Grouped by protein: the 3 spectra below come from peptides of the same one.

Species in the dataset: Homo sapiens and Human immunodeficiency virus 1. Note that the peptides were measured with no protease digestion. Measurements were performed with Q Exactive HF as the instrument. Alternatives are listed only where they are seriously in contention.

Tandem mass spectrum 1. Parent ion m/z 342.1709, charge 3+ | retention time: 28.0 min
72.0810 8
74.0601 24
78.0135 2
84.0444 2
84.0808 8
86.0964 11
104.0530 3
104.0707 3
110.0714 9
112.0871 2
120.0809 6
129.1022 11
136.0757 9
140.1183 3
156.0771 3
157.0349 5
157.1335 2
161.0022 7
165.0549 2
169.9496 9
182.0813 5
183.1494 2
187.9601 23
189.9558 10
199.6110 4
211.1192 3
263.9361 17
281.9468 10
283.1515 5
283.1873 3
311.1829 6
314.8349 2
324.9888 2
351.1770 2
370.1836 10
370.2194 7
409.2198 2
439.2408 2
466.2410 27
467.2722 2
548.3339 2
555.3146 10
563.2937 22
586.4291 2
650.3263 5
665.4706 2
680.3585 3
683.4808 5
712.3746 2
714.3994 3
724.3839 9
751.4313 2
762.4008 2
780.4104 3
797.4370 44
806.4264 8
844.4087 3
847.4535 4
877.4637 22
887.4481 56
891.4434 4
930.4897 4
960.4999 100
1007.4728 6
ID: M(ox)ARSPGRAY
Probability correct: 0.99
Assigned peaks:
M immonium	104.0530
R-NH3 immonium	112.0871
Y immonium	136.0757
y1	182.0813
b3-CH4SO	311.1829
y3	409.2198
y8^2+	439.2408
y4	466.2410
y5	563.2937
y6	650.3263
y7	806.4264
y8	877.4637

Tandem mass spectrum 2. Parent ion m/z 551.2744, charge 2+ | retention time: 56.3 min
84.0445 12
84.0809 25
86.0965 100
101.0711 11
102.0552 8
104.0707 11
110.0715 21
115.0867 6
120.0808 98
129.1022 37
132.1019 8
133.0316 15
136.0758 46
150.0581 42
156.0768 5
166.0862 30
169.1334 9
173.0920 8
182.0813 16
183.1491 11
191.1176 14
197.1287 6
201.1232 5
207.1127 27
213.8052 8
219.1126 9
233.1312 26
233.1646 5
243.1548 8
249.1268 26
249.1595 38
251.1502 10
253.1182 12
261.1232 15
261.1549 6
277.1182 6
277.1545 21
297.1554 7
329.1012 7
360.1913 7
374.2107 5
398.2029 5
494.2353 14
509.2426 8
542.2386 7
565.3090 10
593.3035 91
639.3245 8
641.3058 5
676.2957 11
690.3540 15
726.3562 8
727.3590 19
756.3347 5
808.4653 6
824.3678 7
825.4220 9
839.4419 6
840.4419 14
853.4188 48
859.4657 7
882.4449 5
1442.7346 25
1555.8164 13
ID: HLQDVPYVM
Probability correct: 0.99
Assigned peaks:
Q-NH3 immonium	84.0445
L/I immonium	86.0965
Q immonium	101.0711
H immonium	110.0715
Y immonium	136.0758
y1	150.0581
y2	249.1268
b2	251.1502
b5^2+	297.1554
internal VPY	360.1913
b4	494.2353
y4	509.2426
a5	565.3090
b5	593.3035
b6	690.3540
a7	825.4220
b7	853.4188

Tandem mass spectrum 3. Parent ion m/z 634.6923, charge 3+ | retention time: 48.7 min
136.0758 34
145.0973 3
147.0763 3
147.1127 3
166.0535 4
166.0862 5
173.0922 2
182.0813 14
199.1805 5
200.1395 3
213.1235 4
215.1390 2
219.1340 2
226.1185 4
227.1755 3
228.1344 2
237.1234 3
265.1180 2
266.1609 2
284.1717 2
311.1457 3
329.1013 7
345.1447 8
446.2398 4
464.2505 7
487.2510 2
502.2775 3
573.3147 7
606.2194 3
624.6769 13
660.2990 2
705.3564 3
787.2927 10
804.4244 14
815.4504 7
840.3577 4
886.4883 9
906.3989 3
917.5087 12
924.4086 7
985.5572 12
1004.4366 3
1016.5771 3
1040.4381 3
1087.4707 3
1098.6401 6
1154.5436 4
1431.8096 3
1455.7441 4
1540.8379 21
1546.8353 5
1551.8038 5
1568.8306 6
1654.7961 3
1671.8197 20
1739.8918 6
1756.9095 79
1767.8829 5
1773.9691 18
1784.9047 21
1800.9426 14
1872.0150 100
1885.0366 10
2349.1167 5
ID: KNLDFSVIVANKAAFHK
Probability correct: 0.99
Assigned peaks:
y1	147.1127
b2-NH3	226.1185
y2-H2O	266.1609
y2	284.1717
y4	502.2775
y5	573.3147
b6	705.3564
b7	804.4244
y7	815.4504
y8	886.4883
b8	917.5087
y9	985.5572
b9	1016.5771
y10	1098.6401
y13	1431.8096
y14	1546.8353
y16	1773.9691

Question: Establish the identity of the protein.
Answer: Desmoglein-2 (DSG2, Q14126, Homo sapiens).

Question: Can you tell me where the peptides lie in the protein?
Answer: MARSPGRAY (1-9), KNLDFSVIVANKAAFHK (346-362), HLQDVPYVM (1007-1015).

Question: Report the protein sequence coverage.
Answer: Coverage 3% (35/1118 residues).